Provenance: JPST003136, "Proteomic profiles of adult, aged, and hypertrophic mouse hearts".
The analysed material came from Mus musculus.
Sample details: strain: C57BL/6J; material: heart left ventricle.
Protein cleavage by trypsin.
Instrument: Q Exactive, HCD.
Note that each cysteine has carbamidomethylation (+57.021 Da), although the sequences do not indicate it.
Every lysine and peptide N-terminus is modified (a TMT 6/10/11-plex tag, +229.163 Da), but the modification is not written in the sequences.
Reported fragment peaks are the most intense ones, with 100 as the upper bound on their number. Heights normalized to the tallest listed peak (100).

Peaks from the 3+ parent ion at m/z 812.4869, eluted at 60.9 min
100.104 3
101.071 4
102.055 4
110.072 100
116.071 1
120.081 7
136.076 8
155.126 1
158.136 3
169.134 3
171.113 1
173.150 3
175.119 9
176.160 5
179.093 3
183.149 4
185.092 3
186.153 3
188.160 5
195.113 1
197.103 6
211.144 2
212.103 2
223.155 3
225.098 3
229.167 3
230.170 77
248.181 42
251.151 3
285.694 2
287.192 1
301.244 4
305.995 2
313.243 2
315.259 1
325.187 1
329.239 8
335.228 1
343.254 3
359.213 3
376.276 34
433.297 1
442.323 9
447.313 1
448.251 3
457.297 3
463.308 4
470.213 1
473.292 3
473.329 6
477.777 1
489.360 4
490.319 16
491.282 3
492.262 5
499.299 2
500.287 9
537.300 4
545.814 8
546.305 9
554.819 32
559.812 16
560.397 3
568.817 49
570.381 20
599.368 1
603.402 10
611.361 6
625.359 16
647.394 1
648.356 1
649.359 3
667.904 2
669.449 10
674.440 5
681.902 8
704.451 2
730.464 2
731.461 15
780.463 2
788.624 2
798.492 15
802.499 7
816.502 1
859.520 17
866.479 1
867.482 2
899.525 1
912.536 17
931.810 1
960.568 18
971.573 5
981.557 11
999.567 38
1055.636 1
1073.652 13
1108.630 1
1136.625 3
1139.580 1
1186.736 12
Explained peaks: 376.276 y1 +K; 490.319 y2 +N; 603.402 y3 +L; 674.440 y4 +A; 731.461 y5 +G; 802.499 y6 +A; 859.520 y7 +G; 960.568 y8 +T; 1073.652 y9 +L; 1186.736 y10 +I; 329.239 b1 +V; 442.323 b2 +I; 570.381 b3 +Q; 669.449 b4 +V; 798.492 b5 +E; 912.536 b6 +N; 999.567 b7 +S; 1136.625 b8 +H; 568.817 b8^2; 625.359 b9^2 +I; 681.902 b10^2 +I; 473.292 y2-NH3; 1055.636 y9-H2O; 981.557 b7-H2O; 559.812 b8-H2O^2; 301.244 a1; 971.573 a7; 1108.630 a8; 197.103 SH-CO internal; 223.155 HI-CO internal; 225.098 SH internal; 251.151 HI internal; 101.071 immonium Q; 102.055 immonium E; 110.072 immonium H; 230.170 cleaved tag
First choice: VIQVENSHIILTGAGALNK
P(correct): 99%
Close rivals: n/a
Modified residues: only the fixed ones; Formula: C103[13C]8H189N27[15N]2O31; Theoretical neutral mass: 2434.4313 Da; Error: +3.1 ppm; Cleavages seen: 18 of 18; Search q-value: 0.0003; From protein: Acetyl-CoA carboxylase 2 (Acacb, E9Q4Z2)